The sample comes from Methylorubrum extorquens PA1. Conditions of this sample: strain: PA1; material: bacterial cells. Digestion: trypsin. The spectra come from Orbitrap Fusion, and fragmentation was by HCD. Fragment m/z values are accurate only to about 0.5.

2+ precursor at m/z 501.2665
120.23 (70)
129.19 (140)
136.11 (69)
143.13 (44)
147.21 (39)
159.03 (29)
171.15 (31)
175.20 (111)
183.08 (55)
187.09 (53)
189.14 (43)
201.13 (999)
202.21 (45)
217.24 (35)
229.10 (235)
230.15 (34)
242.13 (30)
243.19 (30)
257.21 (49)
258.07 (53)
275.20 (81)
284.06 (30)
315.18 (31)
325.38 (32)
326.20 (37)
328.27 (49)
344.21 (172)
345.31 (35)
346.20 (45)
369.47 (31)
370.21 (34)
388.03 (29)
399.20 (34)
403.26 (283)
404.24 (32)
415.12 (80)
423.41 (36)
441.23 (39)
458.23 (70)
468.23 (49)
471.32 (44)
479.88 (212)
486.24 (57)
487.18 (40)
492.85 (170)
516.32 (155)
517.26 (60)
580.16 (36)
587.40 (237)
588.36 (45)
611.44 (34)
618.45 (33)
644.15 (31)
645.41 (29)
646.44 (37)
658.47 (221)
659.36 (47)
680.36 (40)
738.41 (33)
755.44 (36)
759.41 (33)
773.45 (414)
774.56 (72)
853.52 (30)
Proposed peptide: DLDAAIGAGAK
How sure: near certain, 99%
Modifications: none | Precursor mass error: -0.5 ppm | Intensity explained: 67% | Bonds covered: 8 of 10 | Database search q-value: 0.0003 | Order not fixed by the main ion series: D1-L2, G9-A10
Ions assigned:
* 129.19 = y1-18
* 147.21 = y1
* 201.13 = a2
* 229.10 = b2
* 257.21 = y3-18
* 275.20 = y3
* 326.20 = b3-18
* 328.27 = y4-18
* 344.21 = b3
* 346.20 = y4
* 403.26 = y5
* 404.24 = y5 13C
* 415.12 = b4
* 458.23 = a5
* 468.23 = b5-18
* 486.24 = b5
* 516.32 = y6
* 517.26 = y6 13C
* 587.40 = y7
* 588.36 = y7 13C
* 658.47 = y8
* 659.36 = y8 13C
* 755.44 = y9-18
* 773.45 = y9
* 774.56 = y9 13C